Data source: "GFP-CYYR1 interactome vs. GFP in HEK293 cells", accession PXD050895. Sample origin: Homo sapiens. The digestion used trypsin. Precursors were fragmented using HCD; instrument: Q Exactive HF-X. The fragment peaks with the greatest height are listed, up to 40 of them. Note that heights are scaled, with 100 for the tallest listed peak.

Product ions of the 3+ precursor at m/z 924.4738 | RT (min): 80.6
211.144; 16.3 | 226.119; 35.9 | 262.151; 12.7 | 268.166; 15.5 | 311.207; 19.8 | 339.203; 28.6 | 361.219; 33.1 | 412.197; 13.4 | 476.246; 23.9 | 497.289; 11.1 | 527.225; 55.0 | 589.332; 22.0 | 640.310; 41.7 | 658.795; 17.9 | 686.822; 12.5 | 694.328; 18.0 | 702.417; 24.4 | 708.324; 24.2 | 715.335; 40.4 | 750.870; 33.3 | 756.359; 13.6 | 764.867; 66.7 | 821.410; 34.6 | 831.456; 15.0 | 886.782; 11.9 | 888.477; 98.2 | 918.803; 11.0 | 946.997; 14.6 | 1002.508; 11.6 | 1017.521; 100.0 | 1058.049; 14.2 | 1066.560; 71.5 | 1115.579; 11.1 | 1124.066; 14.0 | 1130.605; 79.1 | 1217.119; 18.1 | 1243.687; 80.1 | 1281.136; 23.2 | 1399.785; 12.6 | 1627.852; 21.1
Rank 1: LPGAWDPAAHQGGNGVLLEGELIDVSR
Chance of being right: 99%
Modified residues: none
Chemical formula: C122H191N35O39
Monoisotopic mass: 2770.4038 Da
Cleavages seen: 20 of 26
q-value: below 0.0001
Source protein: Arpin (ARPIN, Q7Z6K5)
Species: Homo sapiens
Observed mass: 2770.400 Da
Peak assignments:
- b2, 211.144
- PGA internal, 226.119
- y2, 262.151
- b3, 268.166
- a4, 311.207
- b4, 339.203
- y3, 361.219
- PGAW internal, 412.197
- y4, 476.246
- PGAWD internal, 527.225
- y5, 589.332
- b6, 640.310
- b14++, 686.822
- y6, 702.417
- b15++, 715.335
- b16-NH3++, 756.359
- b16++, 764.867
- b17++, 821.410
- y7, 831.456
- y26+++, 886.782
- y8, 888.477
- prec-NH3+++, 918.803
- y18++, 946.997
- y9, 1017.521
- y21-NH3++, 1058.049
- y21++, 1066.560
- y22++, 1124.066
- y10, 1130.605
- y23++, 1217.119
- y11, 1243.687
- y25++, 1281.136
- y13, 1399.785
- y16, 1627.852